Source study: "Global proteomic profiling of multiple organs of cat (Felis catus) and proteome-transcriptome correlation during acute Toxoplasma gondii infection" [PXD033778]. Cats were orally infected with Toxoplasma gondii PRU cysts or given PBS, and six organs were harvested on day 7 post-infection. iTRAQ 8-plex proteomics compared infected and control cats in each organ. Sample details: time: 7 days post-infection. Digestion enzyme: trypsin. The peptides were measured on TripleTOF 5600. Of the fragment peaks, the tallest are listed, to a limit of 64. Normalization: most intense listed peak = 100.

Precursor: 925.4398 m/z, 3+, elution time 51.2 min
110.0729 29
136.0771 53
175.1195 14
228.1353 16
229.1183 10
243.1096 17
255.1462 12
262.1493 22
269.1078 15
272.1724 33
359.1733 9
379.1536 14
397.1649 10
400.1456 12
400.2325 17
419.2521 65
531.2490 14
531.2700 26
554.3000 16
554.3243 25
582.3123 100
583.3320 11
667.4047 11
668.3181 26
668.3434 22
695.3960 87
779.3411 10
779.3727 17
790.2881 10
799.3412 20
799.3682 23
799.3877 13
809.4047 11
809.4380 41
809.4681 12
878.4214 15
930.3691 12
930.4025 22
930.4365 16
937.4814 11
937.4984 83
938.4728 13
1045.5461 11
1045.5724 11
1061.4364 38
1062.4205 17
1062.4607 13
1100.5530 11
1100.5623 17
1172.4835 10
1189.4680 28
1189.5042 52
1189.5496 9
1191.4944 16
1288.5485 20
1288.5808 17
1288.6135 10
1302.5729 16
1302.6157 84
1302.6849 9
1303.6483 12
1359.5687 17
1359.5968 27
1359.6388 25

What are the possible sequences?
(+304.21)-NYINQYSDIAVQMMMHMQPR (prob. 0.99)

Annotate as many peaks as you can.
110.0729 imm. H | 136.0771 imm. Y | 175.1195 y1+ | 229.1183 int(DI) | 255.1462 y2-NH3+ | 272.1724 y2+ | 359.1733 int(VQM) | 397.1649 int(HMQ) | 400.1456 int(MMH) | 400.2325 y3+ | 419.2521 b1+ | 531.2700 y4+ | 554.3243 a2+ | 582.3123 b2+ | 667.4047 a3+ | 668.3181 y5+ | 695.3960 b3+ | 799.3682 y6+ | 809.4380 b4+ | 930.4025 y7+ | 937.4984 b5+ | 1061.4364 y8+ | 1100.5623 b6+ | 1172.4835 y9-NH3+ | 1189.5042 y9+ | 1288.5808 y10+ | 1302.6157 b8+ | 1359.5968 y11+